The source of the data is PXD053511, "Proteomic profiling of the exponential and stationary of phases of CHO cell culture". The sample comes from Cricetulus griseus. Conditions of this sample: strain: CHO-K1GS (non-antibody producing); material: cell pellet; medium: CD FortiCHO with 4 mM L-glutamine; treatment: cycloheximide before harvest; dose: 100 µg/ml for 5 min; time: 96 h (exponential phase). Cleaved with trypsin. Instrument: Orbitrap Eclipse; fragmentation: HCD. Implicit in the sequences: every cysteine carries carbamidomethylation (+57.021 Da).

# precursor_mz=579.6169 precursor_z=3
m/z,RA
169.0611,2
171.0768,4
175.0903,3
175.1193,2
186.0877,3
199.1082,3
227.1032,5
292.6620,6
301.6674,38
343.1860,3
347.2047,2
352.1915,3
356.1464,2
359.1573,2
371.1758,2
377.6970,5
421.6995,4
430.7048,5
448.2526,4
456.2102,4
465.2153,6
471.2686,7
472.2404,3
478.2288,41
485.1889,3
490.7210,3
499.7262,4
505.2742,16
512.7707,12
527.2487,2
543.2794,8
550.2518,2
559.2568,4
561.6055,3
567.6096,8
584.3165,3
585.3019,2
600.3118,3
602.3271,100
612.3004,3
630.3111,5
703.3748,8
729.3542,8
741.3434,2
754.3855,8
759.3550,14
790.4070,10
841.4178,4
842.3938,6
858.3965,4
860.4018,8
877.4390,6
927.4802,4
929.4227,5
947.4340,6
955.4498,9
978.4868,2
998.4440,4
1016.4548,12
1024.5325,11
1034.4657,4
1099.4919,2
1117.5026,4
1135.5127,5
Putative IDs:
- KDDLASETSSTPGTATR | 99%
Theoretical neutral mass: 1735.8224 Da
Precursor mass error: +3.7 ppm
Intensity explained: 67%
Source protein: Ribosomal L1 domain-containing protein 1 (Rsl1d1, G3GWL7)
Species: Cricetulus griseus
Fragment matches: {"b3-H2O++": 171.0768, "y1": 175.1193, "int(TP)": 199.1082, "b2-NH3": 227.1032, "y6-H2O++": 292.6620, "y6++": 301.6674, "y7-H2O++": 343.1860, "y3": 347.2047, "y7++": 352.1915, "b3": 359.1573, "b7-H2O++": 371.1758, "b8-H2O++": 421.6995, "b8++": 430.7048, "y4": 448.2526, "b9-H2O++": 465.2153, "b4": 472.2404, "y5": 505.2742, "b5": 543.2794, "b11-H2O++": 559.2568, "y6-H2O": 584.3165, "y6-NH3": 585.3019, "y6": 602.3271, "b6-H2O": 612.3004, "b6": 630.3111, "y7": 703.3748, "b7-H2O": 741.3434, "b7": 759.3550, "y8": 790.4070, "b8-H2O": 842.3938, "b8": 860.4018, "y9": 877.4390, "b9-H2O": 929.4227, "b9": 947.4340, "y10": 978.4868, "b10-H2O": 1016.4548, "b10": 1034.4657, "b11-H2O": 1117.5026, "b11": 1135.5127}
Probable co-eluting peptide: AMPEEEPAAGR [z=2] - y5 471.2686, y6 600.3118, y7 729.3542, y8 858.3965, y9 955.4498